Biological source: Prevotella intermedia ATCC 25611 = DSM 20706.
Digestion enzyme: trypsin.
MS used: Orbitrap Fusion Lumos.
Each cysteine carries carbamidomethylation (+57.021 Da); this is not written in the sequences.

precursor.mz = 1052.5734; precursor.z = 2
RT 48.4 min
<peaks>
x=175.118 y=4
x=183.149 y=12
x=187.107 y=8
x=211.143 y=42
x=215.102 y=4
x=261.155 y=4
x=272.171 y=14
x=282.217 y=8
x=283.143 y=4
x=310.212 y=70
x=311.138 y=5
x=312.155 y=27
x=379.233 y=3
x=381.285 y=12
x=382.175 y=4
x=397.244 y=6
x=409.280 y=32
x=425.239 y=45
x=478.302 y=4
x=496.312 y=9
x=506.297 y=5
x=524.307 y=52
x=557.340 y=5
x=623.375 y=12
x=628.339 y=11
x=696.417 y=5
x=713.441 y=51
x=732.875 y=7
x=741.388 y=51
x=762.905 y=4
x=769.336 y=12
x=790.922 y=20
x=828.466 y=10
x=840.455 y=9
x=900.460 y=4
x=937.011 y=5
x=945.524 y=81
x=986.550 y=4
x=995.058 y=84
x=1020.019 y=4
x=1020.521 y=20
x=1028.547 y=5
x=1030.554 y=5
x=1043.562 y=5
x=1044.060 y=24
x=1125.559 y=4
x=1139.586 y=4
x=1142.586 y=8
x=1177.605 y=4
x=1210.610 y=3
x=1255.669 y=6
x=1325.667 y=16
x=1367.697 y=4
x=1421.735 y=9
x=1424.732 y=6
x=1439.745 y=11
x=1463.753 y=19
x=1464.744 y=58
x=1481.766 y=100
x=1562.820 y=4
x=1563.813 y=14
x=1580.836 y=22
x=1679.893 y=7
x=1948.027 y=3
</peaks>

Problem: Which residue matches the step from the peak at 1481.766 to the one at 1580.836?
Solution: gap=99.070; residue=valine (V); residue mass=99.068

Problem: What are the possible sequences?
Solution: DVPLVVPEINAEDALTRPR, 99%

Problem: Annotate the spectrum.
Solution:
1481.766,y13
995.058,y18++
945.524,y17++
310.212,int VPL
1464.744,y13-NH3
524.307,b5
713.441,y6
741.388,y13++
425.239,b4
211.143,int PL
409.280,int VPLV
312.155,b3
1044.060,p-NH3++
1580.836,y14
790.922,y14++
1463.753,y13-H2O
1563.813,y14-NH3
272.171,y2
183.149,int PL-CO
623.375,b6
628.339,y11++
828.466,y7
840.455,y15++
496.312,a5
1142.586,y10
187.107,a2
1679.893,y15
732.875,y13-NH3++
397.244,a4
1255.669,y11
937.011,y17-NH3++
1043.562,p-H2O++
506.297,b5-H2O
1028.547,y9
696.417,y6-NH3
1125.559,y10-NH3
215.102,b2
1562.820,y14-H2O
175.118,y1
1367.697,y12-NH3
986.550,y18-NH3++

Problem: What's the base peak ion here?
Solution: Identity of m/z 1481.766: y13 - the last 13 residues (PEINAEDALTRPR), charge 1+.

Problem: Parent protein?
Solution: Aspartate-semialdehyde dehydrogenase (asd, A0A0T7AN42), residues 102 to 120.

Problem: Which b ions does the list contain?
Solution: b2, b3, b4, b5 and b6.